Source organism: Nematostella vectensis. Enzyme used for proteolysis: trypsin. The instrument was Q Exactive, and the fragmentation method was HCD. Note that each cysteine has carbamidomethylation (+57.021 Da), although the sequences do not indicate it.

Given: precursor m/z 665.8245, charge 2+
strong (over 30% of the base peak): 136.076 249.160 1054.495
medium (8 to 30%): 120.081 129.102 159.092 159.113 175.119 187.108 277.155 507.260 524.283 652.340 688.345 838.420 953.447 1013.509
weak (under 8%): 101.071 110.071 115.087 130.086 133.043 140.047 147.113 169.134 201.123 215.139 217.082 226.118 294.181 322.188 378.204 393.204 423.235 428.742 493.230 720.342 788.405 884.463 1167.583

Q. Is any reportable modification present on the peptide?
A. None.

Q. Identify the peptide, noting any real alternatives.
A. YITDWQTTFR
ID confidence: confident
Alternative assignments: none close

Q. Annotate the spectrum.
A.
y1	175.119
y2	322.188
y3	423.235
y4	524.283
y5	652.340
y6	838.420
y7	953.447
y8	1054.495
y9	1167.583
b2	277.155
b3	378.204
b4	493.230
y4-NH3	507.260
a2	249.160
int(IT)	215.139
int(TD)	217.082
immonium Q	101.071
immonium F	120.081
immonium Y	136.076
immonium W	159.092

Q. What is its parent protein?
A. EF-hand domain-containing protein (NEMVEDRAFT_v1g236562, A7RRG9), residues 80 to 89.

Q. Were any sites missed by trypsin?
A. No.

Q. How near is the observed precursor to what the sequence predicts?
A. m/z calculated: 665.8250. Resulting error: -0.7 ppm.